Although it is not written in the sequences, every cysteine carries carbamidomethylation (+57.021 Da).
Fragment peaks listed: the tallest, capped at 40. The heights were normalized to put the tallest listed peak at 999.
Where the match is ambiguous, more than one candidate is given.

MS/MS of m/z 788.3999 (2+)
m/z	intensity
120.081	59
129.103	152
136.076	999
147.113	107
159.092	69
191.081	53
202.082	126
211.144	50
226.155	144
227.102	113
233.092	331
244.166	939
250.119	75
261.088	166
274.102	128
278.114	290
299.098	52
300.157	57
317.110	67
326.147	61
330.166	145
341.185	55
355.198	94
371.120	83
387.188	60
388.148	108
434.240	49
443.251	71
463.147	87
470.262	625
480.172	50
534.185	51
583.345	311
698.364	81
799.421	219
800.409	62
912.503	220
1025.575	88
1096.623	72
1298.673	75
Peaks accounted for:
  147.113 y1 +K
  244.166 y2 +P
  470.262 y4 +PE
  583.345 y5 +L
  799.421 y7 +TD
  912.503 y8 +L
  1096.623 y10 +AL
  1298.673 y12 +SD
  278.114 b2 +YN
  480.172 b4 +SD
  129.103 y1-H2O
  226.155 y2-H2O
  355.198 y3-H2O
  261.088 b2-NH3
  463.147 b4-NH3
  534.185 b5-NH3
  250.119 a2
  202.082 int NS
  211.144 int LP
  227.102 int PE
  274.102 int SDA
  299.098 int NSD-H2O
  300.157 int DAL
  317.110 int NSD
  330.166 int LTD
  387.188 int SDAL
  388.148 int NSDA
  443.251 int LLTD
  136.076 immonium Y
Putative peptide: YNSDALLTDLPEPK
Match probability: 99%
Modified residues: none | Formula: C70H110N16O25 | Calculated mass: 1574.7828 Da | Intensity explained: 85% | Bonds covered: 8 of 13 | Protein match: ATP-dependent RNA helicase RhlB (rhlB, B4F1V3) | Location: 384-397 | Species: Proteus mirabilis | Precursor neutral mass: 1574.785 Da | Order not fixed by the main ion series: Y1-N2, S3-D4, A5-L6, T8-D9, P11-E12

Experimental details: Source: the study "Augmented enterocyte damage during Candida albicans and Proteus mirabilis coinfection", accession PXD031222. Organisms in this study: Candida albicans and Proteus mirabilis HI4320. Experimental condition: strain: HI4320; medium: KBM cell culture medium; treatment: none (unconditioned medium); time: 5 h. Digestion enzyme: trypsin. What were the spectra measured on? Q Exactive HF.